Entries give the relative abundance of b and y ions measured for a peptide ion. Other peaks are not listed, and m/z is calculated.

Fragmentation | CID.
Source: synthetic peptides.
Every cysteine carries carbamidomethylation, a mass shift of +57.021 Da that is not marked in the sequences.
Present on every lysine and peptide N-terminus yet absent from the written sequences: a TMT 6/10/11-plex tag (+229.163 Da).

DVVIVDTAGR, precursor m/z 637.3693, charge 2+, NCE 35
345.197 310 b1
404.225 999 y4
415.740 90 y8^2
444.266 240 b2
465.274 170 y9^2
519.252 80 y5
543.334 320 b3
618.321 320 y6
656.418 270 b4
731.405 200 y7
755.486 190 b5
830.473 160 y8
870.513 949 b6
929.541 140 y9
971.561 30 b7
1042.598 30 b8
1099.620 20 b9

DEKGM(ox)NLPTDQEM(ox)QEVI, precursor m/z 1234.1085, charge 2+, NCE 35
474.240 29 b2
788.408 200 b10^2
831.498 86 b3
852.437 57 b11^2
888.519 57 b4
892.408 86 y7
916.959 171 b12^2
990.476 171 b13^2
1035.554 57 b5
1054.506 285 b14^2
1119.027 628 b15^2
1149.597 143 b6
1168.561 999 b16^2
1205.535 314 y10
1262.682 599 b7
1318.620 57 y11
1460.782 57 b9
1575.809 628 b10
1703.867 29 b11
1832.910 57 b12

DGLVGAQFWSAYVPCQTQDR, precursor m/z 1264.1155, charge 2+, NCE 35
402.219 40 b2
515.303 140 b3
519.252 20 y4
614.371 140 b4
647.311 20 y5
671.393 70 b5
742.430 110 b6
807.341 30 y6
829.375 20 y13^2
870.488 200 b7
904.394 999 y7
1003.463 180 y8
1006.968 10 y17^2
1017.557 200 b8
1063.510 10 y18^2
1166.526 160 y9
1203.636 150 b9
1237.563 110 y10
1290.668 90 b10
1324.595 160 y11
1361.705 100 b11
1510.674 120 y12
1524.768 270 b12
1623.837 500 b13
1657.743 80 y13
1785.801 40 y14
1856.839 20 y15
1913.860 120 y16

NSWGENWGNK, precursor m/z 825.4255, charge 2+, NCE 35
344.213 300 b1
376.276 509 y1
431.245 490 b2
488.756 80 y6^2
490.319 290 y2
547.340 739 y3
610.307 40 y8^2
617.324 430 b3
674.346 230 b4
733.419 430 y4
803.389 999 b5
847.462 609 y5
917.431 480 b6
976.505 180 y6
1033.526 869 y7
1103.511 340 b7
1160.532 190 b8
1219.606 380 y8
1274.575 270 b9
1306.638 410 y9

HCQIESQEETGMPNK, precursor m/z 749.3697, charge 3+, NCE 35
294.189 40 y3^2
376.276 50 y1
449.226 20 b5^2
490.319 30 y2
492.742 10 b6^2
556.771 30 b7^2
567.787 70 y8^2
587.371 999 y3
621.293 100 b8^2
631.816 20 y9^2
655.318 30 b3
675.332 40 y10^2
685.814 190 b9^2
718.412 120 y4
736.338 90 b10^2
739.853 60 y11^2
764.849 729 b11^2
768.402 30 b4
775.433 130 y5
796.395 10 y12^2
830.369 919 b12^2
860.425 20 y13^2
876.481 60 y6
878.895 20 b13^2
897.445 50 b5
935.917 20 b14^2
984.477 20 b6
1005.524 20 y7
1112.536 20 b7
1134.566 10 y8
1241.578 10 b8
1659.730 20 b12

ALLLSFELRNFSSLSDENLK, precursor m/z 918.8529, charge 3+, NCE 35
301.207 95 b1
302.205 16 y3^2
376.276 222 y1
414.291 143 b2
489.360 111 y2
524.298 16 y7^2
527.375 206 b3
603.403 127 y3
611.330 16 y9^2
636.898 111 b9^2
640.460 174 b4
684.864 32 y10^2
693.919 48 b10^2
727.492 127 b5
732.445 507 y4
741.885 63 y11^2
767.453 95 b11^2
810.969 111 b12^2
819.936 127 y12^2
847.472 159 y5
854.485 238 b13^2
874.560 270 b6
876.478 999 y13^2
934.504 143 y6
940.999 63 y14^2
954.543 111 b15^2
1003.603 396 b7
1012.057 888 b16^2
1014.534 79 y15^2
1047.588 111 y7
1058.050 222 y16^2
1076.578 206 b17^2
1114.592 270 y17^2
1116.687 95 b8
1133.599 206 b18^2
1134.620 143 y8
1171.134 270 y18^2
1190.141 111 b19^2
1221.652 111 y9
1227.676 222 y19^2
1272.788 16 b9
1368.721 32 y10
1386.831 16 b10
1482.764 32 y11
1533.899 16 b11

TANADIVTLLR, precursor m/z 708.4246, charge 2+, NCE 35
288.203 104 y2
301.205 62 y5^2
331.218 208 b1
357.747 62 y6^2
401.287 125 y3
402.255 229 b2
502.335 104 y4
507.801 21 y9^2
516.298 312 b3
543.319 187 y10^2
587.335 208 b4
601.403 250 y5
702.362 937 b5
714.487 999 y6
815.446 479 b6
829.514 312 y7
900.551 187 y8
914.514 395 b7
1014.594 291 y9
1015.562 291 b8
1085.631 395 y10
1128.646 250 b9
1241.730 437 b10